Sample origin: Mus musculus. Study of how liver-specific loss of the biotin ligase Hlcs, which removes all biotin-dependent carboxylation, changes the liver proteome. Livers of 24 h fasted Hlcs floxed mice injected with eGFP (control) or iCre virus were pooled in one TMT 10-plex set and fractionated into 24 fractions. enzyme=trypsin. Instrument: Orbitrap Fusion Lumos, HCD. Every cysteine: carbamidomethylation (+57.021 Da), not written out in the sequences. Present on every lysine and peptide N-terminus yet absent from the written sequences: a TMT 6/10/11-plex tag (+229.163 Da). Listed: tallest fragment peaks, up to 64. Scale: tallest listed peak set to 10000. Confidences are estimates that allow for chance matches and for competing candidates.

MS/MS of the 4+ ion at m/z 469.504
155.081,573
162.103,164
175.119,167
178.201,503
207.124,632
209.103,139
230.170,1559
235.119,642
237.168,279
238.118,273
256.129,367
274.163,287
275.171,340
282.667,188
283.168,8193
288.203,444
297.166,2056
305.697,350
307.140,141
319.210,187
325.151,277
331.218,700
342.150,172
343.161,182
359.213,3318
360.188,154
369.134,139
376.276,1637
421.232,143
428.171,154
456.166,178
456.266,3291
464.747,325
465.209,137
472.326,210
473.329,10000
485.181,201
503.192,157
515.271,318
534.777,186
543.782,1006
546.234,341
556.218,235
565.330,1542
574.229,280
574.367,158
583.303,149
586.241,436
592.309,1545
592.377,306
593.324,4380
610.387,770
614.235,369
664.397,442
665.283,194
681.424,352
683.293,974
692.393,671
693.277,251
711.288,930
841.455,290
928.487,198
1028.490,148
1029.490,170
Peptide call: EPHVPGTSCAHPK, 0.99
PTMs: only the fixed ones; Elemental formula: C76[13C]8H133N21[15N]2O23S; Intensity explained: 71%; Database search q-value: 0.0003; Source protein: Shiftless antiviral inhibitor of ribosomal frameshifting protein homolog (Shfl, Q8CAK3); Residues: 215-227; Species: Mus musculus; Observed mass: 1873.987 Da
What each peak is:
155.081,int. PG
207.124,int. PH-CO
209.103,int. AH
230.170,cleaved tag
235.119,int. PH
237.168,y2(2+)
238.118,int. PGT-H2O
256.129,int. PGT
297.166,b3(2+)
305.697,y3(2+)
331.218,a1
343.161,int. PGTS
359.213,b1
369.134,int. CAH
376.276,y1
421.232,y5(2+)
456.166,int. SCAH
456.266,b2
464.747,y6(2+)
473.329,y2
503.192,int. PGTSC
515.271,y7(2+)
534.777,y8-H2O(2+)
543.782,y8(2+)
565.330,a3
574.229,int. PGTSCA
583.303,y9-H2O(2+)
592.309,y9(2+)
592.377,y3-H2O
593.324,b3
610.387,y3
664.397,y4-NH3
681.424,y4
692.393,b4
841.455,y5
928.487,y6